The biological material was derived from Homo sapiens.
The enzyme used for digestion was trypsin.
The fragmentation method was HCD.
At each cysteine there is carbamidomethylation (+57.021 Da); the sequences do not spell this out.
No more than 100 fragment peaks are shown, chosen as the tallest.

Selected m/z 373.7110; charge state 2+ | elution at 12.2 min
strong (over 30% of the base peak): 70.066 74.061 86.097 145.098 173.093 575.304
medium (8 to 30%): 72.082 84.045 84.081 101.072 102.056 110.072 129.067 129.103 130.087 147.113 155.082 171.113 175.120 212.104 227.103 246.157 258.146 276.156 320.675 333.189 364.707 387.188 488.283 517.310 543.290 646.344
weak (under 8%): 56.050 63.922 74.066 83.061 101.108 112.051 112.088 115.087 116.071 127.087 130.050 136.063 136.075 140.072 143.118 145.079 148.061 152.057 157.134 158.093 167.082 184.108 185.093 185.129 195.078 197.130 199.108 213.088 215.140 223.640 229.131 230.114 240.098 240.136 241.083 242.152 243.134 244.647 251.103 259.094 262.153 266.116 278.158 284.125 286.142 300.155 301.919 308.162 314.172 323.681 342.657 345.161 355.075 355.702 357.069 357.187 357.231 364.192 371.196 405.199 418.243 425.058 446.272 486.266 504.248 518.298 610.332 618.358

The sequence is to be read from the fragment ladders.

The precursor at m/z 373.7110 with charge 2+ has a neutral mass of 745.407 Da.

y ladder, starting at 19.018 for water plus a proton, read from the C-terminus:
y1 175.120: +156.102 = R
y2 262.153: +87.033 = S
y3 333.189: +71.036 = A
y4 446.272: +113.083 = L/I
y5 517.310: +71.038 = A
y6 618.358: +101.048 = T
MH+ - last y ion: 128.06 = Q

Peptide matched to the spectrum: QTALASR, computed mass 745.408 Da. The mass differences alone cannot distinguish L from I.

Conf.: 99%
Peak labels: imm(T) 74.061, imm(Q-NH3) 84.045, imm(L/I) 86.097, a1 101.072, imm(R-NH3) 112.088, y1-NH3 158.093, y1 175.120, b2-H2O 212.104, b2-NH3 213.088, y4^2 223.640, b2 230.114, y2 262.153, b3-NH3 284.125, y3 333.189, precursor-H2O^2 364.707, y4 446.272, y5 517.310, y6 618.358